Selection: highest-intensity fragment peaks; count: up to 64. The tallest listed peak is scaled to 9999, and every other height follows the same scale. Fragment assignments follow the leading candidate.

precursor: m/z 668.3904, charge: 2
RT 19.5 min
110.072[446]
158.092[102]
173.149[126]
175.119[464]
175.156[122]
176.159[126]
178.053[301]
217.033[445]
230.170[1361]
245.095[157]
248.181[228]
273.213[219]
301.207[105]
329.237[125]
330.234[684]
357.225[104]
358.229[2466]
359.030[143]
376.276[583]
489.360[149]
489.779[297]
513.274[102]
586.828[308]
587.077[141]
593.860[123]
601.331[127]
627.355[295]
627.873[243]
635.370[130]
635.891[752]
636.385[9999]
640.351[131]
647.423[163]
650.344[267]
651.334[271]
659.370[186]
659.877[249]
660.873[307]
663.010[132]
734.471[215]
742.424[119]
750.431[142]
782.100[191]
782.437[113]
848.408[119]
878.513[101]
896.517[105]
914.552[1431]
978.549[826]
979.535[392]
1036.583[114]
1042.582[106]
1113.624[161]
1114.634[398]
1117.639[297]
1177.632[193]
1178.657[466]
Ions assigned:
- tag ion, 230.17
- a1, 330.23
- b1, 358.23
- y1, 376.28
- y2, 489.36
- y7²⁺, 489.78
- prec-CH4SO²⁺, 636.39
- y4, 647.42
- prec-NH3²⁺, 659.88
- y7-CH4SO, 914.55
- y7, 978.55
Top candidate: [+229.1629]-QPM[+15.9949]SGTLK[+229.1629], probability 0.99
PTMs: a TMT 6/10/11-plex tag on the N-terminus, oxidation on M3 and a TMT 6/10/11-plex tag on K8; Theoretical neutral mass: 1334.7634 Da; Cleavages seen: 4 of 7; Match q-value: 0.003; Neutral mass: 1334.766 Da; Order not fixed by the main ion series: P2-S4, G5-T6

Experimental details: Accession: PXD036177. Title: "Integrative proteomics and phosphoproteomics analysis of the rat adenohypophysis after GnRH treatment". Sample species: Rattus norvegicus. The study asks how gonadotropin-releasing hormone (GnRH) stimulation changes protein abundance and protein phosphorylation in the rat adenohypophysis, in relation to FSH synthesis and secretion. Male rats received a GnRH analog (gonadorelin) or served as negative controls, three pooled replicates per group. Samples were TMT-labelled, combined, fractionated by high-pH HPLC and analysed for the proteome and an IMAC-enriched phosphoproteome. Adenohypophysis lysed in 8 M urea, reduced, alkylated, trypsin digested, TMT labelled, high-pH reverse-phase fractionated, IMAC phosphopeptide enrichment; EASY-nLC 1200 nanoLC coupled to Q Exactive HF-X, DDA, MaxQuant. Proteolysis was carried out with trypsin. Fragmentation: HCD.